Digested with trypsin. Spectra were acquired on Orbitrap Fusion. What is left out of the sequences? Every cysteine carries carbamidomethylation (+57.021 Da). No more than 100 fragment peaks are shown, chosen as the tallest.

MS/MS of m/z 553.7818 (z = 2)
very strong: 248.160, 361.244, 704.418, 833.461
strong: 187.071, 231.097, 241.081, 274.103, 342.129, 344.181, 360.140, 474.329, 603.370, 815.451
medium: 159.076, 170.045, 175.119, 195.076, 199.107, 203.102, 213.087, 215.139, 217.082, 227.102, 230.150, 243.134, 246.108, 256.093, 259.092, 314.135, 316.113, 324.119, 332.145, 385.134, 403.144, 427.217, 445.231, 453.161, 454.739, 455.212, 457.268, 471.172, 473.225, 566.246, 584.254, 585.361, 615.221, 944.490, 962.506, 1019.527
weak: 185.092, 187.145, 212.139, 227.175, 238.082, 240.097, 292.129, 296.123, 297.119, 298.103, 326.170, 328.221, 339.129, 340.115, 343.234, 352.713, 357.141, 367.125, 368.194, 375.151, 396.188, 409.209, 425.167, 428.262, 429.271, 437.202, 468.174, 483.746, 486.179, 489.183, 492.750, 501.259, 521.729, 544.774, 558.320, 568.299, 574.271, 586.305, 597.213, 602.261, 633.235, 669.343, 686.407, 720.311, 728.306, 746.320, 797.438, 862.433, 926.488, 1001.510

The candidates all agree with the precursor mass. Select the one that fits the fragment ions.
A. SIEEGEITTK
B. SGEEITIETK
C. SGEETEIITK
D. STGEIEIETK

SGEETEIITK, labeled C. Tally of matched b and y ions: 2 for A, 8 for B, 13 for C and 4 for D.

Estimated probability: 0.99
Ion assignments: y2 at 248.160, y6 at 704.418, y7 at 833.461, y3 at 361.244, b3 at 274.103, int GE at 187.071, y4 at 474.329, int ET at 231.097, y5 at 603.370, int TEI at 344.181, int EET-18 at 342.129, y7-18 at 815.451, int EET at 360.140, int EE-18 at 241.081, int ET-18 at 213.087, int IT at 215.139, y2-18 at 230.150, int EE at 259.092, int ETEI at 473.225, int GE-28 at 159.076, y8 at 962.506, b3-18 at 256.093, a3 at 246.108, y9 at 1019.527, int EI at 243.134, int GEE at 316.113, b4 at 403.144, y8-18 at 944.490, int TEII at 457.268, y5-18 at 585.361, b4-18 at 385.134, b6-18 at 615.221, int ET-28 at 203.102, int EETE at 489.183, b6 at 633.235, int IIT at 328.221, b7-18 at 728.306, b5-18 at 486.179, y3-18 at 343.234, int GEE-18 at 298.103, int II at 227.175, y6-18 at 686.407, int TEI-18 at 326.170, y6(2+) at 352.713, y9-18(2+) at 501.259, y9-18 at 1001.510, b7 at 746.320, a4 at 375.151, precursor-18(2+) at 544.774, int IT-28 at 187.145